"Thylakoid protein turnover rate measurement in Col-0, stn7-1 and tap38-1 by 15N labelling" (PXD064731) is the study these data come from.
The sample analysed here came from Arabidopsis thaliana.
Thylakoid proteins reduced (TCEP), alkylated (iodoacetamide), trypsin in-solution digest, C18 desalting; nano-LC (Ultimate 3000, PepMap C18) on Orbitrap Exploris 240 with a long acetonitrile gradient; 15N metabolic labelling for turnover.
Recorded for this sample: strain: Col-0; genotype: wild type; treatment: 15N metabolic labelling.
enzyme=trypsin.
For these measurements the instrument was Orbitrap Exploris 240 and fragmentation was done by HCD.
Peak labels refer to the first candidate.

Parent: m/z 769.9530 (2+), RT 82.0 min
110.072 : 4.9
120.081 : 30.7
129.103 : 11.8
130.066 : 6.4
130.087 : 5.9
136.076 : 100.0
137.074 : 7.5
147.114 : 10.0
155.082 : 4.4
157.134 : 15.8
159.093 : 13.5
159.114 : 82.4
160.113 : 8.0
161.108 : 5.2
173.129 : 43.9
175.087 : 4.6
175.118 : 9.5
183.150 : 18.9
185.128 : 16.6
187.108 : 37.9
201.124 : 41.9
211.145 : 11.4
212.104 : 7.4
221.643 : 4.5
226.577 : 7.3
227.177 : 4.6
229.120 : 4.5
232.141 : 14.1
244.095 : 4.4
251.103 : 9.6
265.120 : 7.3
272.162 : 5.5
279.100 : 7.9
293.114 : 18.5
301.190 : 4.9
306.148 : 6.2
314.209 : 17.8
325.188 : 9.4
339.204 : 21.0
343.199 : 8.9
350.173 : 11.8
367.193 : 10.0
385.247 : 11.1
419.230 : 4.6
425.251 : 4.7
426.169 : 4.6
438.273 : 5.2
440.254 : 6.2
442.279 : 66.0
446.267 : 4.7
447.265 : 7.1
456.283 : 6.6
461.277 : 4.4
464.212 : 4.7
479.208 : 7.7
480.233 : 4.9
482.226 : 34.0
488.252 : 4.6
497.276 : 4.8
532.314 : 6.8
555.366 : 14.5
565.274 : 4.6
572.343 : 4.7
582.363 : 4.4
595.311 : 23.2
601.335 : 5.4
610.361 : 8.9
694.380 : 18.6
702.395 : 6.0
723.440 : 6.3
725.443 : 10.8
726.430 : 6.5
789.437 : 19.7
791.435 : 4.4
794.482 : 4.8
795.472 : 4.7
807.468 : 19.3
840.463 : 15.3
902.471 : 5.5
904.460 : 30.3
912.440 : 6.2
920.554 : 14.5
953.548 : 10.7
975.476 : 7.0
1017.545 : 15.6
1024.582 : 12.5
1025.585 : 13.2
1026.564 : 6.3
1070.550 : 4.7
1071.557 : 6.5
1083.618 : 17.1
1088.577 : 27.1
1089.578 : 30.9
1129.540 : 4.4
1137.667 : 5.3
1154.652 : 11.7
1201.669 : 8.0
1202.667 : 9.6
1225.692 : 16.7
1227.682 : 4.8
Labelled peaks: 147.114 is y1 | 482.226 is y4 | 595.311 is y5 | 694.380 is y6 | 807.468 is y7 | 920.554 is y8 | 1083.618 is y9 | 1154.652 is y10 | 1225.692 is y11 | 726.430 is y13(2+) | 201.124 is b2 | 314.209 is b3 | 385.247 is b4 | 456.283 is b5 | 129.103 is y1-18 | 130.087 is y1-17 | 350.173 is y3-17 | 438.273 is b5-18 | 601.335 is b6-18 | 173.129 is a2 | 306.148 is internal AAY | 419.230 is internal IAAY | 461.277 is internal AYLL | 136.076 is immonium Y
Potential peptides:
* SLIAAYLLVLN(+0.98)GYK | 0.98
Mods: deamidation on N11 | Chemical formula: C74H119N15O20 | Mass error: +10.3 ppm | Matched intensity: 34% | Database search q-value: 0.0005 | Order not fixed by the main ion series: N11-Y13